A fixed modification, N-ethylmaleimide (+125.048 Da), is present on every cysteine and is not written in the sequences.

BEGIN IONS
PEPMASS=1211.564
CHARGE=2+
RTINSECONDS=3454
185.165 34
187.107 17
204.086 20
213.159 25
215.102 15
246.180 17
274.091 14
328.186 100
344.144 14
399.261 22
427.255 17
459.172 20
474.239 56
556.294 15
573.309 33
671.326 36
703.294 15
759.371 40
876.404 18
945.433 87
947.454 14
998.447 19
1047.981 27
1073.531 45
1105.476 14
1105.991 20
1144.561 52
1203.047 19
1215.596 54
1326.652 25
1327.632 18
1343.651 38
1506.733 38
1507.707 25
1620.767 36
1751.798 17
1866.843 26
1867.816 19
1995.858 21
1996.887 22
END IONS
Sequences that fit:
* LVDVEDMNYQAAKGEGEVCVK 0.99
Chemical formula: C103H164N26O37S2
Theoretical neutral mass: 2421.1192 Da
Cleavages seen: 16 of 20
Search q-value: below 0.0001
From protein: Long-chain-fatty-acid--CoA ligase 1 (Acsl1, P18163)
Protein positions: 492-512
Organism: Rattus norvegicus
Observed mass: 2421.113 Da
Marked peaks: 185.165: a2, 187.107: VD-CO internal, 213.159: b2, 215.102: VD internal, 246.180: y2, 328.186: b3, 344.144: DVE internal, 399.261: a4, 427.255: b4, 459.172: DVED internal, 474.239: y3, 556.294: b5, 573.309: y4, 671.326: b6, 759.371: y6, 876.404: y15^2+, 945.433: y8, 998.447: y17^2+, 1047.981: y18^2+, 1073.531: y9, 1105.476: y19^2+, 1144.561: y10, 1203.047: precursor-NH3^2+, 1215.596: y11, 1326.652: y12-NH3, 1343.651: y12, 1506.733: y13, 1620.767: y14, 1751.798: y15, 1866.843: y16, 1995.858: y17

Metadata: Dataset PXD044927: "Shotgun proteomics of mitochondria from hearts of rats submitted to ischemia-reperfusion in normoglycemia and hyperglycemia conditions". The origin of the sample is Rattus norvegicus. Study of how hyperglycemia affects heart sensitivity to ischemia-reperfusion. Isolated rat hearts were perfused ex vivo with normoglycemic or hyperglycemic Krebs-Henseleit buffer and submitted to ischemia-reperfusion, and cardiac mitochondria were analysed by label-free shotgun proteomics. Sample conditions: material: cardiac mitochondria; treatment: ex vivo ischemia-reperfusion; medium: hyperglycemic Krebs-Henseleit buffer. Peptides were produced with trypsin as the protease. The data come from Q Exactive HF.